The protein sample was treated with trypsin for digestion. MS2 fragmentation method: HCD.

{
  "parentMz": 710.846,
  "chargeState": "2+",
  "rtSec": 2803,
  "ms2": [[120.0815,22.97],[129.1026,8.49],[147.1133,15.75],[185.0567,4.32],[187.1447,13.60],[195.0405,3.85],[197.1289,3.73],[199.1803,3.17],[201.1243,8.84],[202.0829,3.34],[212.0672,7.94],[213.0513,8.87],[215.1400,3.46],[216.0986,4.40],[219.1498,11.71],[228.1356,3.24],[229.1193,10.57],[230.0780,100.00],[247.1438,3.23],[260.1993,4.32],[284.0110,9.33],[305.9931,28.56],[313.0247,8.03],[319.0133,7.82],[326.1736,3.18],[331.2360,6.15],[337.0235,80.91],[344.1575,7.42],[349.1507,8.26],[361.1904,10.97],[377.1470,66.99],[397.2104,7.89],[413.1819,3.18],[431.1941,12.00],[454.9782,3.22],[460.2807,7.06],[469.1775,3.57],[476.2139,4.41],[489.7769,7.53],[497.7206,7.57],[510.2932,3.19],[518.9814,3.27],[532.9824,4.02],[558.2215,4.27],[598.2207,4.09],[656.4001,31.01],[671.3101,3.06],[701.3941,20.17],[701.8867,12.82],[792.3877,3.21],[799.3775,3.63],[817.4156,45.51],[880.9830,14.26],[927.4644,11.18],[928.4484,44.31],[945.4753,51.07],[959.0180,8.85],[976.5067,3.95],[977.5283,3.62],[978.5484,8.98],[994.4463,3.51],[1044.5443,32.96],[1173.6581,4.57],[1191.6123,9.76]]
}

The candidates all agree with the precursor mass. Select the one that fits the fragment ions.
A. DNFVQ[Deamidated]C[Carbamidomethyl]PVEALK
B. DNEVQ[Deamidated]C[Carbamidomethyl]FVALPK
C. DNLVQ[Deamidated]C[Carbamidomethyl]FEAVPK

DNFVQ[Deamidated]C[Carbamidomethyl]PVEALK (A). Per candidate, the matched b and y ions number 11 for A, 3 for B and 3 for C.

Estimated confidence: 0.99
Peak annotations: imm. F (120.0815); y1-H2O (129.1026); y1 (147.1133); internal-PV (197.1289); internal-VQ[Deamidated]-CO (201.1243); a2 (202.0829); b2-H2O (212.0672); b2-NH3 (213.0513); internal-FV-CO (219.1498); internal-VQ[Deamidated] (229.1193); b2 (230.0780); internal-FV (247.1438); y2 (260.1993); internal-PVE (326.1736); y3 (331.2360); a3 (349.1507); internal-NFV (361.1904); b3 (377.1470); internal-PVEA (397.2104); y4 (460.2807); b4 (476.2139); internal-PVEAL (510.2932); y6 (656.4001); y8-H2O (927.4644); y8-NH3 (928.4484); y8 (945.4753); y9 (1044.5443); y10 (1191.6123)